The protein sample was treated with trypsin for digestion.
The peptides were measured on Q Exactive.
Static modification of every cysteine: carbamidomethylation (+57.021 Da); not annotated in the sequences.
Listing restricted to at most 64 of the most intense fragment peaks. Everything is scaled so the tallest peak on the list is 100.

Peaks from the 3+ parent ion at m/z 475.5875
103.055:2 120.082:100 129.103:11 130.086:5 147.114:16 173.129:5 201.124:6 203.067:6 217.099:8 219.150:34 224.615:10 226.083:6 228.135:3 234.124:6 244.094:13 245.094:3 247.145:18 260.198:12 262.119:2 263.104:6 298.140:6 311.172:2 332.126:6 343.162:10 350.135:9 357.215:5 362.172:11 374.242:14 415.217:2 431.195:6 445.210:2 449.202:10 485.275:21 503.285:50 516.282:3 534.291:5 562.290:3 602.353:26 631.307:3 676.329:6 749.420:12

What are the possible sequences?
VFDSLNFVENLK
Conf.: firm, 99%
Other candidates: nothing close

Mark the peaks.
ion	m/z
imm. F	120.082
y1-H2O+	129.103
y1-NH3+	130.086
y1+	147.114
internal SL-CO	173.129
internal SL	201.124
internal DS	203.067
a2+	219.150
internal EN-H2O	226.083
internal LN	228.135
internal NF-CO	234.124
internal EN	244.094
b2+	247.145
y2+	260.198
internal NF	262.119
internal FD	263.104
internal FDS-H2O	332.126
internal VEN	343.162
internal FDS	350.135
y3-NH3+	357.215
b3+	362.172
y3+	374.242
b4-H2O+	431.195
b4+	449.202
y4-H2O+	485.275
y4+	503.285
a5+	534.291
b5+	562.290
y5+	602.353
b6+	676.329
y6+	749.420

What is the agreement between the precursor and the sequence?
The error is +4.2 ppm, given a calculated m/z of 475.5855.

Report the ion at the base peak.
m/z 120.082 is assigned as imm. F, that is, the immonium ion of phenylalanine.

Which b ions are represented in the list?
b2, b3, b4, b5 and b6.